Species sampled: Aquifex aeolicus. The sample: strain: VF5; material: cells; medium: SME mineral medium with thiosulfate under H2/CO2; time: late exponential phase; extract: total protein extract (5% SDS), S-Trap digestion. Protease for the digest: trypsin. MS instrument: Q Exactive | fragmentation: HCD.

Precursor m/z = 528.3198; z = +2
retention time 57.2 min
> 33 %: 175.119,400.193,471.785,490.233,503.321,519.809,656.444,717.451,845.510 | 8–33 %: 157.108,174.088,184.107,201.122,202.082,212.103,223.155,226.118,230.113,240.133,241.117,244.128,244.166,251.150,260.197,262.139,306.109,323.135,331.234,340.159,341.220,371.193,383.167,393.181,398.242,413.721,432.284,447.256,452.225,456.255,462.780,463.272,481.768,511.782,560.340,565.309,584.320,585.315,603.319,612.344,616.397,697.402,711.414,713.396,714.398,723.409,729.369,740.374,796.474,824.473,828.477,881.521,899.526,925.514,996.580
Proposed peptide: RGADVIVIGR
Confidence: almost certain, 99%
Monoisotopic mass: 1054.6247 Da; Explained intensity: 22%; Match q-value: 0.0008; Protein match: Orotidine 5'-phosphate decarboxylase (pyrF, O67520); Location: 200-209; Observed mass: 1054.625 Da; Residues the ladder does not order: G2-D4, V5-I6, I8-G9
Peak labels: 157.108 -> y1-H2O, 175.119 -> y1, 383.167 -> b4-NH3, 400.193 -> b4, 519.809 -> precursor-NH3++, 612.344 -> b6, 656.444 -> y6, 711.414 -> b7, 881.521 -> b9, 899.526 -> y9
Likely interfering peptide: NPQTIATAIK (2+), giving 212.103 -> b2, 260.197 -> y2, 331.234 -> y3, 340.159 -> b3, 432.284 -> y4, 503.321 -> y5, 616.397 -> y6, 717.451 -> y7, 845.510 -> y8